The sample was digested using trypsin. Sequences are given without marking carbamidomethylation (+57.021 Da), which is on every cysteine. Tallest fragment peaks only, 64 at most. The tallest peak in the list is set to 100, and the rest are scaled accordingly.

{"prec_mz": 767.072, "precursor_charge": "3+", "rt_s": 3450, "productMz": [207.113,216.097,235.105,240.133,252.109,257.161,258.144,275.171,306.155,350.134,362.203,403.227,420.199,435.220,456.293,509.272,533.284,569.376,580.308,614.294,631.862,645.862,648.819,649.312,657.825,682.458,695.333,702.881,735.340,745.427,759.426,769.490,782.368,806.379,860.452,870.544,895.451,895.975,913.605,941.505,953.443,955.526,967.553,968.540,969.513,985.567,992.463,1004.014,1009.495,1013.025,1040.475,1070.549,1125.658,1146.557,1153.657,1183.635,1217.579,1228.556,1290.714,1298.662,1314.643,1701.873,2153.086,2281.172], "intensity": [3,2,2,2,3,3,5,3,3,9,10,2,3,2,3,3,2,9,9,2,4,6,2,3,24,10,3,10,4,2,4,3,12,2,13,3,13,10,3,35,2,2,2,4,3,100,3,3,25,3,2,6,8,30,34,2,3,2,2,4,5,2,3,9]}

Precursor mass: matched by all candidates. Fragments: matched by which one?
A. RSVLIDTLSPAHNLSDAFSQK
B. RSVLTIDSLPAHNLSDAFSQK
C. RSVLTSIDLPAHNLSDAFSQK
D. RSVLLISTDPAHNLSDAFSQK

Best fit: D

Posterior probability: 99%
Fragment annotation: 275.17 y2; 362.20 y3; 509.27 y4; 580.31 y5; 695.33 y6; 782.37 y7; 895.45 y8; 1009.50 y9; 1146.56 y10; 1217.58 y11; 1314.64 y12; 657.83 y12++; 456.29 b4; 569.38 b5; 682.46 b6; 769.49 b7; 870.54 b8; 985.57 b9; 1153.66 b11; 1290.71 b12; 645.86 b12++; 702.88 b13++; 759.43 b14++; 860.45 b16++; 895.98 b17++; 969.51 b18++; 1013.03 b19++; 2153.09 b20; 257.16 y2-H2O; 258.14 y2-NH3; 992.46 y9-NH3; 648.82 y12-H2O++; 649.31 y12-NH3++; 967.55 b9-H2O; 968.54 b9-NH3; 1004.01 b19-H2O++; 1125.66 a11; 216.10 int(SQ); 252.11 int(HN); 306.16 int(PAH); 420.20 int(PAHN); 533.28 int(PAHNL)